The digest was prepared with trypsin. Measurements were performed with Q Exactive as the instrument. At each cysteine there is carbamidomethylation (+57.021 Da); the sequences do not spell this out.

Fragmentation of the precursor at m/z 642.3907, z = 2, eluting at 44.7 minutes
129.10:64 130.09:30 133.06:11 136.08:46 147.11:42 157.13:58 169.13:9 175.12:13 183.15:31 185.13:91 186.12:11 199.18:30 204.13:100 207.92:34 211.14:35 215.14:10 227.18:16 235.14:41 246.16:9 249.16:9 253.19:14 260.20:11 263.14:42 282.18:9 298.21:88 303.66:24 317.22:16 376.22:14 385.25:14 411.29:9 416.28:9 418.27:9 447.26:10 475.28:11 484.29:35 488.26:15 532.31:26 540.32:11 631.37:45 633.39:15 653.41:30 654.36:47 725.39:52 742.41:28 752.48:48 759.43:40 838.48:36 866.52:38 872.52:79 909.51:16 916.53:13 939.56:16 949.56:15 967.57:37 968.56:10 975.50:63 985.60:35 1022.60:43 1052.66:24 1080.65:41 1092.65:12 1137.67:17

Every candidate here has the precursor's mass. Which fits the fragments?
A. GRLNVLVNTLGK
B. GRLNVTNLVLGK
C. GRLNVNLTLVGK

Candidate A: GRLNVLVNTLGK. Count of matched b and y ions: 14 for A, 9 for B and 7 for C.

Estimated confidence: 99%
Ion assignments:
147.11  y1
204.13  y2
317.22  y3
418.27  y4
532.31  y5
631.37  y6
540.32  b5
653.41  b6
752.48  b7
866.52  b8
967.57  b9
484.29  b9^2
1080.65  b10
1137.67  b11
129.10  y1-18
130.09  y1-17
186.12  y2-18
939.56  y9-18
949.56  b9-18
475.28  b9-18^2
1052.66  a10
633.39  precursor-18^2